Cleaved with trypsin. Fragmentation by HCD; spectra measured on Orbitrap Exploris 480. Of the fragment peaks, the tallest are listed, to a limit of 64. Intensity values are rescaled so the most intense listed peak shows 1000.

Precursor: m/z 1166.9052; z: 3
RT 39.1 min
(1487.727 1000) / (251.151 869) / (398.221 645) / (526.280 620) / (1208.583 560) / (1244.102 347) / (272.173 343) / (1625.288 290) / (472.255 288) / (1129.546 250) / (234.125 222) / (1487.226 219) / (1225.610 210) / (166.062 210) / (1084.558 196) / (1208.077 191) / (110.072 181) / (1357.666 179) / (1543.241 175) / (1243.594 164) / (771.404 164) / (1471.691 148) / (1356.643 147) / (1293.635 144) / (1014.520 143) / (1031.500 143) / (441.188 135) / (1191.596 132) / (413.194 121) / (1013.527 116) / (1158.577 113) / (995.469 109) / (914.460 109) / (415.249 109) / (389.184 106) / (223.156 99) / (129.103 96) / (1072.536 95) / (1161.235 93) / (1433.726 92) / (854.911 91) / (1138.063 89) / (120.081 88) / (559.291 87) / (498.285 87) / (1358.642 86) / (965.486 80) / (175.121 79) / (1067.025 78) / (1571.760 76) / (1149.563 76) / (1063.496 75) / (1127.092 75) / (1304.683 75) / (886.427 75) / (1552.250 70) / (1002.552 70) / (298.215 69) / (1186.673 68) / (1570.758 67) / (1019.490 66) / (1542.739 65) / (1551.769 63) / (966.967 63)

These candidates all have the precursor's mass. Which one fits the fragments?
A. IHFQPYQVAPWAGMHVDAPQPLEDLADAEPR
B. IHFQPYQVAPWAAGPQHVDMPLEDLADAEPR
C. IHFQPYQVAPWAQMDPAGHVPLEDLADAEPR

(B)
Count of matched b and y ions: 15 for A, 21 for B and 17 for C.

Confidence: firm
Fragment ions: 251.151 -> b2 | 398.221 -> b3 | 526.280 -> b4 | 1208.583 -> y11-NH3 | 1244.102 -> y23++ isotope | 272.173 -> y2 | 472.255 -> y4 | 1487.226 -> y27++ | 1225.610 -> y11 | 1084.558 -> b9 | 1208.077 -> y22++ | 110.072 -> Imm-H | 1543.241 -> y28-NH3++ isotope | 1243.594 -> y23++ | 771.404 -> y7 | 1471.691 -> y13 | 1356.643 -> y12 | 1014.520 -> b18++ | 413.194 -> HFQ internal | 1013.527 -> b8 | 995.469 -> y18++ | 914.460 -> b7 | 389.184 -> QPY internal | 223.156 -> a2 | 1161.235 -> precursor-NH3+++ | 120.081 -> Imm-F | 559.291 -> PYQVA internal | 498.285 -> a4 | 175.121 -> y1 | 1571.760 -> y14 isotope | 886.427 -> y8 | 1570.758 -> y14 | 1542.739 -> y28-NH3++ | 966.967 -> y17++